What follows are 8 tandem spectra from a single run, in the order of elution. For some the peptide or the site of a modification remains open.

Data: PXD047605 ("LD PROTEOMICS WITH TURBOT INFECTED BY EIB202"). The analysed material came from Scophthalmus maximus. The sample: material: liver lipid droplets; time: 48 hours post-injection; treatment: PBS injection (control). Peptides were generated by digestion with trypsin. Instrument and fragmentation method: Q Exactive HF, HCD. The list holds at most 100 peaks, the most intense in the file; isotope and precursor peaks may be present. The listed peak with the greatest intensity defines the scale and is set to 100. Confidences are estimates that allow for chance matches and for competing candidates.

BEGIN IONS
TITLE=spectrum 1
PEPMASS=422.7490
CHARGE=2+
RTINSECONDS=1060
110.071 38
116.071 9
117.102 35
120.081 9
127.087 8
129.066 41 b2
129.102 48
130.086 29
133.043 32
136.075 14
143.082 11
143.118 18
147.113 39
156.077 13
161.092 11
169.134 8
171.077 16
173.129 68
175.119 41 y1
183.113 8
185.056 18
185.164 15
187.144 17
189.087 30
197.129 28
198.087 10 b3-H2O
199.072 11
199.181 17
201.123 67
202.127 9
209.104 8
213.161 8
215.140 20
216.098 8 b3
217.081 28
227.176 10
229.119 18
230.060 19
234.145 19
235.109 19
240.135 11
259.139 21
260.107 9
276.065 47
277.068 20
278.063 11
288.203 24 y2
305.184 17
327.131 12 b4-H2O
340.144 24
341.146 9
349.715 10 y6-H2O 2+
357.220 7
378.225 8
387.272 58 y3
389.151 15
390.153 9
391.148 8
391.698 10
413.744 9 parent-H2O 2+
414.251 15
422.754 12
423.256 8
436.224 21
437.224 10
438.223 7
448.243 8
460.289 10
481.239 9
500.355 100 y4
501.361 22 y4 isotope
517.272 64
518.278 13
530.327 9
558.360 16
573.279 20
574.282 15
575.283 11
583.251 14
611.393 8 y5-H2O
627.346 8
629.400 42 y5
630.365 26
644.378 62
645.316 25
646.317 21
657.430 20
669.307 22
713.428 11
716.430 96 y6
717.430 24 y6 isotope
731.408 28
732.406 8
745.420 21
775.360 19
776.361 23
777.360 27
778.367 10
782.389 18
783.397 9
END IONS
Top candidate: GASEIVLR - 0.95
Theoretical neutral mass: 843.4814 Da
Observed mass: 843.483 Da
Looks chimeric with: VC[Carbamidomethyl]DLMAHMASK (3+, m/z 421.53): 147.113 is y1 | 234.145 is y2 | 260.107 is b2 | 305.184 is y3 | 436.224 is y4 | 573.279 is y5 | 775.360 is y7

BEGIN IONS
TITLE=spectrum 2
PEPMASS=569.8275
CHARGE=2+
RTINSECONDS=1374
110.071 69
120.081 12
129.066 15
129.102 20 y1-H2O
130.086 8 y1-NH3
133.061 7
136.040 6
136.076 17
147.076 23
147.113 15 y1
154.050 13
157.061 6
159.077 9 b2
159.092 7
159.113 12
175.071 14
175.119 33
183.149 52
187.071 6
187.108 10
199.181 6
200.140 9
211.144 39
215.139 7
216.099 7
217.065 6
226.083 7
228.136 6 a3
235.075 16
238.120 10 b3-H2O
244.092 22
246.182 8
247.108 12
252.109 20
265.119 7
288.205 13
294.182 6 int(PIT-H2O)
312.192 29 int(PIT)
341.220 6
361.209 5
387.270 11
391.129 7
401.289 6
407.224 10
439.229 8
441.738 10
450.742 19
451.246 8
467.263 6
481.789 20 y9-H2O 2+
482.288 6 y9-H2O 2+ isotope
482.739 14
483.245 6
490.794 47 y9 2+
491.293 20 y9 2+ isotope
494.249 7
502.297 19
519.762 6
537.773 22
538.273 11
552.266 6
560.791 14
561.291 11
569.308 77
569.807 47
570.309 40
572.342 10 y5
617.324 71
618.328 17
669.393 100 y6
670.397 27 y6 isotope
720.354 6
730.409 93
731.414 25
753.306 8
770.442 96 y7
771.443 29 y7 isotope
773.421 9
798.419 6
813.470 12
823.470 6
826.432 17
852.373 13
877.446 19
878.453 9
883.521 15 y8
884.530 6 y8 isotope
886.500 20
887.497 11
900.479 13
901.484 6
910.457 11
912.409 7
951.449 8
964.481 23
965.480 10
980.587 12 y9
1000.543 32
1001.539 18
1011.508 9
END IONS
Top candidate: ASPITPPLSQK - 0.95
Theoretical neutral mass: 1137.6394 Da
Observed mass: 1137.640 Da
Looks chimeric with: SSSM[Oxidation]LDDVIR (2+, m/z 569.77): 175.071 is b2 | 175.119 is y1 | 288.205 is y2 | 387.270 is y3 | 502.297 is y4 | 617.324 is y5 | 730.409 is y6 | 877.446 is y7 | 964.481 is y8

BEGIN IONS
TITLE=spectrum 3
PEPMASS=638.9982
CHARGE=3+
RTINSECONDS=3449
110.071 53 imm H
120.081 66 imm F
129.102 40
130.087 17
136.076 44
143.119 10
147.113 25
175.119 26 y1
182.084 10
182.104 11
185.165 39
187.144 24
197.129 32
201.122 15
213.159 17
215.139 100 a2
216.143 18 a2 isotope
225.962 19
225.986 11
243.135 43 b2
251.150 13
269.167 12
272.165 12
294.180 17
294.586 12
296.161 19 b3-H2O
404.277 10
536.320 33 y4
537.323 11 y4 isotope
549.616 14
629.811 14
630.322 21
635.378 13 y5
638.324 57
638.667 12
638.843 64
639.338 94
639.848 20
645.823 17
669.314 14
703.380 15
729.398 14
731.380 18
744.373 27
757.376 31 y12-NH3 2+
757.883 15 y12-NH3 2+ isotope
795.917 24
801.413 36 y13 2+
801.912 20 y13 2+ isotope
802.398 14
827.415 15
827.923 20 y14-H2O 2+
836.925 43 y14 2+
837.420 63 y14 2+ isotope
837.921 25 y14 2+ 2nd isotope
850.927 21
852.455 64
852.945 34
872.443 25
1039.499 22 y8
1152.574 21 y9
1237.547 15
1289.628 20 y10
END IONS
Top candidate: ELAAQIHLEDC[Carbamidomethyl]VTFLR - 0.95
Theoretical neutral mass: 1913.9669 Da
Observed mass: 1913.973 Da

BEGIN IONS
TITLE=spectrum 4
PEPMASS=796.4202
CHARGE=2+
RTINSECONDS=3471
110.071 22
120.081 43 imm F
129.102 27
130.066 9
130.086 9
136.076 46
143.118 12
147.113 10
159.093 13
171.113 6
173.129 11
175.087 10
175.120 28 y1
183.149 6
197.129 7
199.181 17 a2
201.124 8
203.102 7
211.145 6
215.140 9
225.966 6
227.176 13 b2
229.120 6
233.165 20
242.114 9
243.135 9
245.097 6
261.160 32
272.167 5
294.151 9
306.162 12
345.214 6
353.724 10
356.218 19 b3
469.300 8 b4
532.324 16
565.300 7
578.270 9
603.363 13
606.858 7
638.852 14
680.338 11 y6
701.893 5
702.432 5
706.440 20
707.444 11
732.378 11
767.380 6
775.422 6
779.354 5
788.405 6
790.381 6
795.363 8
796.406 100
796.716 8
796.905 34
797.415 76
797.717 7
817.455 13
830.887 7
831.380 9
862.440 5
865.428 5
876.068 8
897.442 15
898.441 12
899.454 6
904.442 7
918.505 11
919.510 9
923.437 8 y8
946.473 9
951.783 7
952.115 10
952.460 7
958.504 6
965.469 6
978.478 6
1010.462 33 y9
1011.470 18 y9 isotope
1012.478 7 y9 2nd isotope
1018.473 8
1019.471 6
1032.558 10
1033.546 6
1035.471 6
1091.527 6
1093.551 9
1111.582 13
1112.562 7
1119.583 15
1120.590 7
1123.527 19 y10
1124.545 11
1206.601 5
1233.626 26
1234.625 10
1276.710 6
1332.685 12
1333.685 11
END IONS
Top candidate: LLEILSQDTEGFAR - 0.85
Theoretical neutral mass: 1590.8253 Da
Observed mass: 1590.826 Da

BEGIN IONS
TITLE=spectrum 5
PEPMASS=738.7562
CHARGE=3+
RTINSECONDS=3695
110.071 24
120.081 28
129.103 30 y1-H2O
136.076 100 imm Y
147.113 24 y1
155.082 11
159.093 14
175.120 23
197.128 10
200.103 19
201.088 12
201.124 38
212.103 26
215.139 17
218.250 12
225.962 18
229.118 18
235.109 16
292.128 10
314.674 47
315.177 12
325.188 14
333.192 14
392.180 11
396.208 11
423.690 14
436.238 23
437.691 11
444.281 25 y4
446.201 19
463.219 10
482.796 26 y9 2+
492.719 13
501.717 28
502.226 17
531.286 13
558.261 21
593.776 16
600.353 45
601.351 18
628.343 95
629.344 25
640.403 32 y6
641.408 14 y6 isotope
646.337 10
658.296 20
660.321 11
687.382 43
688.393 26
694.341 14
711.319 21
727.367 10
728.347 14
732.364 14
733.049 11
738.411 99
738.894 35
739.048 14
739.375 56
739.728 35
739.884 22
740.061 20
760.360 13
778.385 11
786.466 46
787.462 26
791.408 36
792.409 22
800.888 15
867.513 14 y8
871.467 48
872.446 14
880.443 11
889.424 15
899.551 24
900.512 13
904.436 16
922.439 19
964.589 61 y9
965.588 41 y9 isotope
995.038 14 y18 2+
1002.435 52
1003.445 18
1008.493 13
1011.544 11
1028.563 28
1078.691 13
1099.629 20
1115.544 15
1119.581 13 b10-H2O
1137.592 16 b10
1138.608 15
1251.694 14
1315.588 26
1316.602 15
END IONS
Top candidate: KPLLYSYQGSLPNLPVPTVK - 0.85
Theoretical neutral mass: 2213.2460 Da
Observed mass: 2213.247 Da

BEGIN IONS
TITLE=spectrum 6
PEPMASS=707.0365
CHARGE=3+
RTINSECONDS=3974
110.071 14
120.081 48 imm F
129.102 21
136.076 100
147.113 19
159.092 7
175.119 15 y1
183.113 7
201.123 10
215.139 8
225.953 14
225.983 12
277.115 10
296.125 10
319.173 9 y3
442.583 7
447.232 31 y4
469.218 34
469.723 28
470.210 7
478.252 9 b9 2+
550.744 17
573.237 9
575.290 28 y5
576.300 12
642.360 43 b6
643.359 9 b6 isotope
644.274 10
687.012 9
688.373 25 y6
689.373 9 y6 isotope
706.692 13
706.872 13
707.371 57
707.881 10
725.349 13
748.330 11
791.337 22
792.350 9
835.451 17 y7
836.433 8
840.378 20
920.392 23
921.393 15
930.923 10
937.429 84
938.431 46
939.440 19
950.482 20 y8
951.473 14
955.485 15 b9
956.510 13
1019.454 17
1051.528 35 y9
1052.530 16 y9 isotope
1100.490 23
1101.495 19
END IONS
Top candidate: RGVESLPESITDFLQQSGR - 0.90
Theoretical neutral mass: 2118.0705 Da
Observed mass: 2118.088 Da

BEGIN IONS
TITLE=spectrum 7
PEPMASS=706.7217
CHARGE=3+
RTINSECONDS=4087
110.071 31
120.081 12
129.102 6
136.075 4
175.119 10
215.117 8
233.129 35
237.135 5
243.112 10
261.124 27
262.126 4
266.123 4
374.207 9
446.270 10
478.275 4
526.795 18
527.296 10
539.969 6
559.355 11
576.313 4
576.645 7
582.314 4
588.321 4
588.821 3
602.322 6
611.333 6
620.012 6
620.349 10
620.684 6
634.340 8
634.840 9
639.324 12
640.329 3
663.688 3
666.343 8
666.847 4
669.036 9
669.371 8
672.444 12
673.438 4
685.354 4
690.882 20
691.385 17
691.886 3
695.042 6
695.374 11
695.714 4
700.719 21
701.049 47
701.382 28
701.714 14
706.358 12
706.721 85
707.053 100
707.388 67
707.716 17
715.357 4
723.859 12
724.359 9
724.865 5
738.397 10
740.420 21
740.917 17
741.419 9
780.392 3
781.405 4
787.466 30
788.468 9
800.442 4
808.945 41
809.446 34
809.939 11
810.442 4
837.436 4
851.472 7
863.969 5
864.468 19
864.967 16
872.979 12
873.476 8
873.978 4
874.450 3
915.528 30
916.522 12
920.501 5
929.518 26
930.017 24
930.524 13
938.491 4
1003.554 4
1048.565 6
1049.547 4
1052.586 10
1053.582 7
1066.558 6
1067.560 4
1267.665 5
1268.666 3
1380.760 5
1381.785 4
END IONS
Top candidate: no confident match
Observed mass: 2117.143 Da

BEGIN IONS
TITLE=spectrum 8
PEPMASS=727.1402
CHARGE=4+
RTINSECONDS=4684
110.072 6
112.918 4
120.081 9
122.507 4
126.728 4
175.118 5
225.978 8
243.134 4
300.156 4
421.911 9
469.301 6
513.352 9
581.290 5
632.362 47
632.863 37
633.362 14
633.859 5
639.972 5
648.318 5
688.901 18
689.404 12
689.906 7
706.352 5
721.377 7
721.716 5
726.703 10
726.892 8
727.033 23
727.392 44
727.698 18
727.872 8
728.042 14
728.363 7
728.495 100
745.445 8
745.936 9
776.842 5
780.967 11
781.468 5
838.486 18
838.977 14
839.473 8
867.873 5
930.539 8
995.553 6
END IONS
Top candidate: no confident match
Observed mass: 2904.532 Da